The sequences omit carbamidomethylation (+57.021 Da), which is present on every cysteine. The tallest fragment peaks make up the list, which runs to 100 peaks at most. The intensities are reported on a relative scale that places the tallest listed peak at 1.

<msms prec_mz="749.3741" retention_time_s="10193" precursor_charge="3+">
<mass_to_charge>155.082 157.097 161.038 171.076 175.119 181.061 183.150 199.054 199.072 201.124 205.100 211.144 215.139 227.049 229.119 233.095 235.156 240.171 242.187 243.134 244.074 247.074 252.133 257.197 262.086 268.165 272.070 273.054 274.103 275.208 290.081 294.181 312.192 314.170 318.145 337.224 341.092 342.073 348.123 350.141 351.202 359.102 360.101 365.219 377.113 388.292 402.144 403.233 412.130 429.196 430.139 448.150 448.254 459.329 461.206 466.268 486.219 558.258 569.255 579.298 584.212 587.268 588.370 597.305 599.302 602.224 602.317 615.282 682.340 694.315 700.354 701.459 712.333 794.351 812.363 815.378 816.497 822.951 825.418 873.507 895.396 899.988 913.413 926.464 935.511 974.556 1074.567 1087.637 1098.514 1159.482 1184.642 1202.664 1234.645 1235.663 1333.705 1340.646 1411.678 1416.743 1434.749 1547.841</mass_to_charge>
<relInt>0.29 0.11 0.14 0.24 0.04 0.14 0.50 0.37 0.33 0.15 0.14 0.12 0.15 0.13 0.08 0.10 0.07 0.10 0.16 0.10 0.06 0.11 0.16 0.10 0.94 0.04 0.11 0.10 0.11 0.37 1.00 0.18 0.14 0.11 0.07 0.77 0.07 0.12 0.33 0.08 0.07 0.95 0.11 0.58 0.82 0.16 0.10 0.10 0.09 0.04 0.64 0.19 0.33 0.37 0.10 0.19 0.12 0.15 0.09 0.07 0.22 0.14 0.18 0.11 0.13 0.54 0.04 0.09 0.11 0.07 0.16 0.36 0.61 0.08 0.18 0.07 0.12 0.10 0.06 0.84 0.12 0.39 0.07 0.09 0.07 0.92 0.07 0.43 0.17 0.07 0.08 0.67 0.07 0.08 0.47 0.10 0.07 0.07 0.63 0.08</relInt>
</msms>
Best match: CESAPGPITMDLTGDLEALKK (prob. 99%)
Mods: only the fixed ones | Chemical formula: C95H160N24O34S2 | Matched intensity: 72% | Bonds covered: 16 of 20 | Source protein: Rho GDP-dissociation inhibitor 2 (ARHGDIB, P52566) | Protein's organism: Homo sapiens | Precursor neutral mass: 2245.100 Da
Peak labels: b2 (290.081); b3-H2O (359.102); a2 (262.086); y9 (974.556); y8 (873.507); b3 (377.113); y11 (1202.664); b4-H2O (430.139); y13 (1434.749); internal-PGPI (365.219); b6 (602.224); internal-PI-CO (183.150); y12 (1333.705); y10 (1087.637); y17²⁺ (899.988); y4 (459.329); y2 (275.208); y6 (701.459); internal-TMD (348.123); internal-PG (155.082); b6-H2O (584.212); b4 (448.150); internal-PGPIT (466.268); y5 (588.370); internal-PIT-H2O (294.181); b8 (812.363); internal-PGP (252.133); y3 (388.292); internal-LK (242.187); internal-IT (215.139); internal-PITMD (558.258); internal-DL-CO (201.124); internal-TM-CO (205.100); internal-PIT (312.192); b9-H2O (895.396); internal-PI (211.144); internal-PGPITM (597.305); b2-H2O (272.070); internal-LEA (314.170); internal-TGD (274.103); internal-MD (247.074); y2-H2O (257.197); internal-LE (243.134); y15²⁺ (822.951); internal-TM (233.095); internal-ITMD (461.206); y11-H2O (1184.642); y14 (1547.841); b8-H2O (794.351); internal-DL (229.119); b11 (1159.482); y13-H2O (1416.743); b9 (913.413); y18²⁺ (935.511); internal-GPI (268.165); internal-DLEA (429.196)

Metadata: Species of origin: Homo sapiens. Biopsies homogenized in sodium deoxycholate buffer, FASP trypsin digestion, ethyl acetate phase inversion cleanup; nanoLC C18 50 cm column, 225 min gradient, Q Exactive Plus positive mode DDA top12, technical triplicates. Experimental condition: material: colon mucosa biopsy (sigmoid); clinical group: ulcerative colitis (non-inflamed tissue); method: nanoLC C18, Q Exactive Plus, positive DDA, label-free. Fragmentation by HCD.